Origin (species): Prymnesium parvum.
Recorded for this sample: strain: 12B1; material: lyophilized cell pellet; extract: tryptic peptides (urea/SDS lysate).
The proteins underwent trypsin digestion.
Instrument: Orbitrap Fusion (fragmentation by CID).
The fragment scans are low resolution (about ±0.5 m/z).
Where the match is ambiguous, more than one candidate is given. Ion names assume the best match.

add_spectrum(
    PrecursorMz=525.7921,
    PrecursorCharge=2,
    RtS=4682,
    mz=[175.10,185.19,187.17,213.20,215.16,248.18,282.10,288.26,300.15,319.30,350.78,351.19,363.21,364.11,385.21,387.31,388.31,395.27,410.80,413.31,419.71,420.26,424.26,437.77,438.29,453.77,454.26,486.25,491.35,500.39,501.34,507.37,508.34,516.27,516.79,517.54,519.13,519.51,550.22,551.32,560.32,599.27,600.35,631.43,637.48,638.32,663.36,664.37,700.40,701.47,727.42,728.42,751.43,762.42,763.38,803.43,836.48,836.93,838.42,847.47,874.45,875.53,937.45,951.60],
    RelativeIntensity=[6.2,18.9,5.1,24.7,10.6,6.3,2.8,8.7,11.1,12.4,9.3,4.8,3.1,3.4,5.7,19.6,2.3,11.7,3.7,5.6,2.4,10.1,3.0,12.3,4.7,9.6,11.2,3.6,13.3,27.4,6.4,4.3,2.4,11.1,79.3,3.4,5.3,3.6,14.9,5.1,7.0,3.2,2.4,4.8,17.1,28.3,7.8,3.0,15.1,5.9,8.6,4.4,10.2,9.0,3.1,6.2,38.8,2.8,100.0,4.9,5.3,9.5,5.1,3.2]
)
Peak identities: 248.18 y2 | 363.21 y3 | 420.26 y4 | 491.35 y5 | 638.32 y6 | 751.43 y7 | 838.42 y8 | 419.71 y8(2+) | 951.60 y9 | 213.20 b2 | 300.15 b3 | 413.31 b4 | 560.32 b5 | 631.43 b6 | 803.43 b8 | 395.27 b4-18 | 185.19 a2 | 516.79 prec-18(2+)
Candidate peptides:
  VLSLFAGDTK	confident, 99%
Modifications: none | Monoisotopic mass: 1049.5757 Da | Protein: Uncharacterized protein (AB1Y20_012707, A0AB34ILC9) | Taxon: Prymnesium parvum | Observed mass: 1049.570 Da